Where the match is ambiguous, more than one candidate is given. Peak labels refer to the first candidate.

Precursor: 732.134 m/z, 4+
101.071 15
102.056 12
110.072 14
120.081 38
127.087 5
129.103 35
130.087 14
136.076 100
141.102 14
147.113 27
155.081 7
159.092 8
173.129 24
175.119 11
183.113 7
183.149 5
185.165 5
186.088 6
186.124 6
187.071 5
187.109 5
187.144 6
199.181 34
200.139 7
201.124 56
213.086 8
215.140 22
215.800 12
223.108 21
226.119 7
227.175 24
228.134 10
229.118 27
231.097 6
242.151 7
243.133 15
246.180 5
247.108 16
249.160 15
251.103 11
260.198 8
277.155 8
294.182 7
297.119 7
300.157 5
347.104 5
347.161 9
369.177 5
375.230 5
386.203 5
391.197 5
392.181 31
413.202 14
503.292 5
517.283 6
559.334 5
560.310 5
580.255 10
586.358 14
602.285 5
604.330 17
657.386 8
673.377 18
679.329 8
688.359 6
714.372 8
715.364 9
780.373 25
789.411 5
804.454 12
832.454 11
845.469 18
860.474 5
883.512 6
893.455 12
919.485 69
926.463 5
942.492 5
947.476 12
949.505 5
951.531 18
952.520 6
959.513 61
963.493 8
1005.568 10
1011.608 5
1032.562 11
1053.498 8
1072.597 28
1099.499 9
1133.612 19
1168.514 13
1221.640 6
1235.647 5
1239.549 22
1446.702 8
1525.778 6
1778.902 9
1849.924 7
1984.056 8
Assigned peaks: 120.081 (imm. F), 129.103 (y1-H2O), 147.113 (y1), 673.377 (b6), 101.071 (imm. Q), 130.087 (y1-NH3), 102.056 (imm. E), 1778.902 (b16), 963.493 (y8), 1849.924 (b17), 883.512 (b8), 688.359 (y6), 789.411 (b21+++), 1011.608 (b9), 559.334 (b5), 560.310 (y5)
Rank 1: RAAFINPLKPEGPEEEAIFQQGEINK (prob. 90%)
Molecular formula: C131H205N35O41; Calculated mass: 2924.5032 Da; Intensity explained: 16%; Bond coverage: 10 of 25; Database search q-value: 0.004; Order not fixed by the main ion series: R1-I5, P7-L8, P10-E16, F19-Q20, G22-N25

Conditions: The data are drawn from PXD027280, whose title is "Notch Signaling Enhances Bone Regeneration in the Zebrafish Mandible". Organism of origin: Danio rerio. Digestion enzyme: trypsin. The spectra were recorded on Q Exactive HF. These are deconvoluted peaks, so an ion of higher charge, the precursor included, can appear at its 1+ m/z.